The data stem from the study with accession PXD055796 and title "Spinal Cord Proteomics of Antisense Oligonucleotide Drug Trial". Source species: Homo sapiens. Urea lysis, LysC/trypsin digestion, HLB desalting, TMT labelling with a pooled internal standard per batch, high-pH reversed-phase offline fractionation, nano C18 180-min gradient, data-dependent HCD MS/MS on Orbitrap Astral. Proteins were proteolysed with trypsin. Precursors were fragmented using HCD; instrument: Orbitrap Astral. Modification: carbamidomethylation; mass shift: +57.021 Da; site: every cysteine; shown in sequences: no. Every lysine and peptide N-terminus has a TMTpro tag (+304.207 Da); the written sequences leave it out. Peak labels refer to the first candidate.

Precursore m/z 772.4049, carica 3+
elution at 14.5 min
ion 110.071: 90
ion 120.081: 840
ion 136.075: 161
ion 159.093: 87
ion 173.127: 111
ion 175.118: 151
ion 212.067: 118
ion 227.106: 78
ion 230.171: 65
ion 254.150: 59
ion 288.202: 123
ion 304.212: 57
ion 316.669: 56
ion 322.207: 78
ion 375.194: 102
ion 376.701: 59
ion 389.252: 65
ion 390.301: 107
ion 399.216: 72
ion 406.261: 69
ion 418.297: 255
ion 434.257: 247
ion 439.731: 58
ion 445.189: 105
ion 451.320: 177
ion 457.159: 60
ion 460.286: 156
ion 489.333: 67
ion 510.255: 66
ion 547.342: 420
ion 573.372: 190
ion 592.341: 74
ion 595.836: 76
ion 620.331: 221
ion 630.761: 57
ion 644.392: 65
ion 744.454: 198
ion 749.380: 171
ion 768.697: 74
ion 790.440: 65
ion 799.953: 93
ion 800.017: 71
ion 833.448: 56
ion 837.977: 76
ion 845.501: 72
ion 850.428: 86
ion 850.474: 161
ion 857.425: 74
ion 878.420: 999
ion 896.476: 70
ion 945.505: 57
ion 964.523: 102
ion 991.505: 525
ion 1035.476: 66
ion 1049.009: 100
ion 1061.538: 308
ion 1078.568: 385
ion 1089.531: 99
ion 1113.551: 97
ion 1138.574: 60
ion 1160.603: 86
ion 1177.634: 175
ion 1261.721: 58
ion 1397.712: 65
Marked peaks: 175.118 (y1), 288.202 (y2), 389.252 (y3), 460.286 (y4), 573.372 (y5), 850.474 (y7), 964.523 (y8), 1078.568 (y9), 1177.634 (y10), 434.257 (b1), 620.331 (b2), 749.380 (b3), 878.420 (b4), 991.505 (b5), 1138.574 (b6), 833.448 (y7-NH3), 1061.538 (y9-NH3), 1160.603 (y10-NH3), 406.261 (a1), 592.341 (a2), 850.428 (a4), 120.081 (imm(F)), 136.075 (imm(Y)), 159.093 (imm(W))
Rank 1: EWEELFVNNNYLATIR [99%]
Calculated monoisotopic mass: 2314.1918 Da
Share of listed intensity explained: 59%
Cleavages seen: 14 of 15
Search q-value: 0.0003
Source protein: TBC1 domain family member 5 (TBC1D5, Q92609)
Neutral mass: 2314.193 Da